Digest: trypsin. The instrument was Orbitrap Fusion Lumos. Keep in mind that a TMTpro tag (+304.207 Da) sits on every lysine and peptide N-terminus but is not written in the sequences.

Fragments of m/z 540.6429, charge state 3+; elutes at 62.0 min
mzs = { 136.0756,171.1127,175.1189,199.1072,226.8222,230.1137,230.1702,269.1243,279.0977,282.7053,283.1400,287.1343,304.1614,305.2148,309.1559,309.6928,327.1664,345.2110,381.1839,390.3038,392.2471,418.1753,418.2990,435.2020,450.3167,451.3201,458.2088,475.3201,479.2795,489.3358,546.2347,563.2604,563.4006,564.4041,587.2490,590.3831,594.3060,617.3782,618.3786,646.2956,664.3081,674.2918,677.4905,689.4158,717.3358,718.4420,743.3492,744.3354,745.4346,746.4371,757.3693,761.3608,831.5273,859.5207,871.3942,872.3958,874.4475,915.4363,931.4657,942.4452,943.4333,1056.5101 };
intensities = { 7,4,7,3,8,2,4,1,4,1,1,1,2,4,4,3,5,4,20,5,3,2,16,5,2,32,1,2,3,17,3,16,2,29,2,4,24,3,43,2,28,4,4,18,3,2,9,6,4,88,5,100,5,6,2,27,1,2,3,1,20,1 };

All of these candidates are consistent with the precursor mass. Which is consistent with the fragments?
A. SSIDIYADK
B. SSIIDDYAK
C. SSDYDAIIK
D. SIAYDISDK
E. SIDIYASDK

SSDYDAIIK (C). Count of matched b and y ions: 3 for A, 3 for B, 11 for C, 2 for D and 2 for E.

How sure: firm, 99%
What each peak is: 136.0756 imm Y, 282.7053 y2²⁺, 305.2148 intact tag, 392.2471 b1, 451.3201 y1, 479.2795 b2, 564.4041 y2, 594.3060 b3, 677.4905 y3, 757.3693 b4, 872.3958 b5, 915.4363 a6, 943.4333 b6, 1056.5101 b7